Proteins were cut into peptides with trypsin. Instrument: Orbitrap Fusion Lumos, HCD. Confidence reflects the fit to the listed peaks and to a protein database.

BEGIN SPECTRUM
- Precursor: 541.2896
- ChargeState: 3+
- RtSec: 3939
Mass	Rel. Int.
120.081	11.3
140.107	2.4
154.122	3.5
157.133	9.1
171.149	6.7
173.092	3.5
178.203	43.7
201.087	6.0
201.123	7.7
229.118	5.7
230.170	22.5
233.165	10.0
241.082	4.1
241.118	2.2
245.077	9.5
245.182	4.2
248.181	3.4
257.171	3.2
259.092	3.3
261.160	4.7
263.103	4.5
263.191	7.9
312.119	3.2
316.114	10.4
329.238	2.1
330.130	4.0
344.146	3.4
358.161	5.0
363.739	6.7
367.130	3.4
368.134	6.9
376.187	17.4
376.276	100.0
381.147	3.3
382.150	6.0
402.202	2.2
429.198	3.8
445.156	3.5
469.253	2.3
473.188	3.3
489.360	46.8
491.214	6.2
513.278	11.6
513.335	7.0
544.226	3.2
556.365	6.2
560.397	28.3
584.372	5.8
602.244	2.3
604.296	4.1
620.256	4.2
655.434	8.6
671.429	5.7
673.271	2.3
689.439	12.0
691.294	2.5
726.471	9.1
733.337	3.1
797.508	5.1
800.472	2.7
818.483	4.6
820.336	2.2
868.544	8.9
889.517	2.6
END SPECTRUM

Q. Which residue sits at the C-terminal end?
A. K, that is, lysine.

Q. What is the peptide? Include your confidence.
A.
1. IFDIDEAEEAIK(+229.16) 0.99

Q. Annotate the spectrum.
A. 120.081 -> Imm-F, 173.092 -> internal EA-CO, 201.087 -> internal EA, 201.123 -> internal DI-CO, 229.118 -> internal DI, 230.170 -> intact tag, 233.165 -> a2, 241.082 -> internal EE-H2O, 245.077 -> internal DE, 245.182 -> y2²⁺, 259.092 -> internal EE, 261.160 -> b2, 263.103 -> internal FD, 312.119 -> internal EAE-H2O, 316.114 -> internal DEA, 330.130 -> internal EAE, 344.146 -> internal DID, 358.161 -> internal IDE, 376.187 -> b3, 376.276 -> y1, 429.198 -> internal IDEA, 445.156 -> internal DEAE, 473.188 -> internal DIDE, 489.360 -> y2, 491.214 -> internal FDID, 560.397 -> y3, 604.296 -> b5, 671.429 -> y4-H2O, 689.439 -> y4, 733.337 -> b6, 800.472 -> y5-H2O, 818.483 -> y5, 889.517 -> y6

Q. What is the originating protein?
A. Eukaryotic translation initiation factor 2 subunit 2 (Eif2s2, Q99L45), residues 88 to 99.

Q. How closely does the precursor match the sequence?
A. Error in ppm: +1.2 (calculated m/z 541.2889).